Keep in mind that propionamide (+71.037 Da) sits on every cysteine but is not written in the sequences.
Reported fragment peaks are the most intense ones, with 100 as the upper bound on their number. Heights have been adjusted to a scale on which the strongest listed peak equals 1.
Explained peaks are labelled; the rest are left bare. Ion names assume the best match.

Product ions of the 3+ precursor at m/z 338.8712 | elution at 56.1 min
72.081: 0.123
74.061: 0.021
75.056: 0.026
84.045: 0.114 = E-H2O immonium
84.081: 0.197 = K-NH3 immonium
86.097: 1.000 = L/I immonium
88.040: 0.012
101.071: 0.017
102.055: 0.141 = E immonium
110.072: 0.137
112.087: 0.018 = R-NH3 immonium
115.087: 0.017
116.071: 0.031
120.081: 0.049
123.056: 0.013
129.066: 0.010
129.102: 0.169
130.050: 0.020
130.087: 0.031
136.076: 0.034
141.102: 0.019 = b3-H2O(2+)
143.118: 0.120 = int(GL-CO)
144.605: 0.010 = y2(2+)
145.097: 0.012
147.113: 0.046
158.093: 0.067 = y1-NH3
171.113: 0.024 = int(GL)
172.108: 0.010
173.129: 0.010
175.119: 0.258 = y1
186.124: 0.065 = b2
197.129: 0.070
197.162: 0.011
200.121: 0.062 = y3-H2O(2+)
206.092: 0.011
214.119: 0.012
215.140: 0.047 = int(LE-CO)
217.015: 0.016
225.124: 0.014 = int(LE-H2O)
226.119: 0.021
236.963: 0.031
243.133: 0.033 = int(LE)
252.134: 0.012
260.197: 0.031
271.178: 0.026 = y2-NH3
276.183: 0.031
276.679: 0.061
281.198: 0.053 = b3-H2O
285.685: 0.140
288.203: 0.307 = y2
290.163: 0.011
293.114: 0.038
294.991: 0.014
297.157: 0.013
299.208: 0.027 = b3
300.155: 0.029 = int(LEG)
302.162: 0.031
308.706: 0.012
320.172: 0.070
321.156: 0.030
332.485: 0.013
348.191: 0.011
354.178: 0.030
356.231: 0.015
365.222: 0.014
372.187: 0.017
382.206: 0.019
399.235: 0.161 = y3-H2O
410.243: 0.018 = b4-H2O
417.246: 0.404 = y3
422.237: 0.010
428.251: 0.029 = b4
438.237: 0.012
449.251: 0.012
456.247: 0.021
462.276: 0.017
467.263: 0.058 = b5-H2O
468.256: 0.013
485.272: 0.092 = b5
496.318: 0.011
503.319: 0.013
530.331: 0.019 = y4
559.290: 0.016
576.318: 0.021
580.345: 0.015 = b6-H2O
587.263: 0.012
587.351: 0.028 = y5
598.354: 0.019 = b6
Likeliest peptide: GKLEGLELR - 0.99
Modifications: none | Calculated monoisotopic mass: 1013.5869 Da | Precursor error: +4.7 ppm | Cleavages seen: 7 of 8 | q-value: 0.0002 | From protein: Leucine zipper putative tumor suppressor 1 (LZTS1, Q9Y250) | Taxon: Homo sapiens | Observed mass: 1013.592 Da | Order not shown by the fragments: G1-K2

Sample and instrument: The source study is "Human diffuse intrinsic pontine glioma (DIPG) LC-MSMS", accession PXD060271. The sample was sourced from Homo sapiens. The protease here was trypsin. Instrument: Q Exactive HF, HCD.